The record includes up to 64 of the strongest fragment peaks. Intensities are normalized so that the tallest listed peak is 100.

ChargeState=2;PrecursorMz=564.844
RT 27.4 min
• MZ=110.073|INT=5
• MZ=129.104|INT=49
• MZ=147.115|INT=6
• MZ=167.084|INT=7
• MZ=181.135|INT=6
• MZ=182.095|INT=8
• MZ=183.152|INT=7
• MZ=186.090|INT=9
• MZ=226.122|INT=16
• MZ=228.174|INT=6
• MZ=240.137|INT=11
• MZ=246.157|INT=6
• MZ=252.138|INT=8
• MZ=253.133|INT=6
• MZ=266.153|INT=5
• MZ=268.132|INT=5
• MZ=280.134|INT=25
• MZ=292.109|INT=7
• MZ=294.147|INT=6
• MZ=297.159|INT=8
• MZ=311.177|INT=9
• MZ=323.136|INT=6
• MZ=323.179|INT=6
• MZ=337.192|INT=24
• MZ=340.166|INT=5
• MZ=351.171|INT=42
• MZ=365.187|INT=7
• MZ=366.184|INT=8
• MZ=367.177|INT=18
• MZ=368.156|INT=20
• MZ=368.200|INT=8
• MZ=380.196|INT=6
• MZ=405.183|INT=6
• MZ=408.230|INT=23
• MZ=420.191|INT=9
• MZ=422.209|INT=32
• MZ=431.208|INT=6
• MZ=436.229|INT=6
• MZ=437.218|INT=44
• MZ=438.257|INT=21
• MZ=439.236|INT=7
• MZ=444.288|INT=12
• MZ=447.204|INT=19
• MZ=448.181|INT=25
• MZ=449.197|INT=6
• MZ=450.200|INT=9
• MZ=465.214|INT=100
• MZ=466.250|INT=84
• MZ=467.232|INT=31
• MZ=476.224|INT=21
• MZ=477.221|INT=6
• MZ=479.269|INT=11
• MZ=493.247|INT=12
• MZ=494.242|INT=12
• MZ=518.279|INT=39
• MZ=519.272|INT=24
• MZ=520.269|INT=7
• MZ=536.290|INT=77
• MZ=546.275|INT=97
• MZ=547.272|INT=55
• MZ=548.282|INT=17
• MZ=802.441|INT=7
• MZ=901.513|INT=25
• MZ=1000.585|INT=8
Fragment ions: 147.115 -> y1, 444.288 -> y4, 802.441 -> y7, 901.513 -> y8, 1000.585 -> y9, 228.174 -> b2, 129.104 -> y1-H2O
Peptide call: KVVETQPSIK
Estimated confidence: probable
PTMs: none
Calculated monoisotopic mass: 1127.6550 Da
Backbone bonds with an ion: 5 of 9
Source protein: Elongation factor P (efp, A0A1D2LCJ3)
Protein positions: 132-141
Termini: one end was not made by the enzyme
Residues whose order the peaks leave open: E4-Q6, P7-I9

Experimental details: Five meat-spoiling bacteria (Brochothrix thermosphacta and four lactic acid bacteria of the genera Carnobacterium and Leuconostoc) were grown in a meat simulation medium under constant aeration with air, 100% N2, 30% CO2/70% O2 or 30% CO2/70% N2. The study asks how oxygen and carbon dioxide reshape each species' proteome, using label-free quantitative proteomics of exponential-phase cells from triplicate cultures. Recorded for this sample: material: bacterial cells; medium: meat simulation medium; time: exponential growth phase. Digestion of the proteins employed trypsin. MS2 spectra: HCD, acquired on Q Exactive HF-X.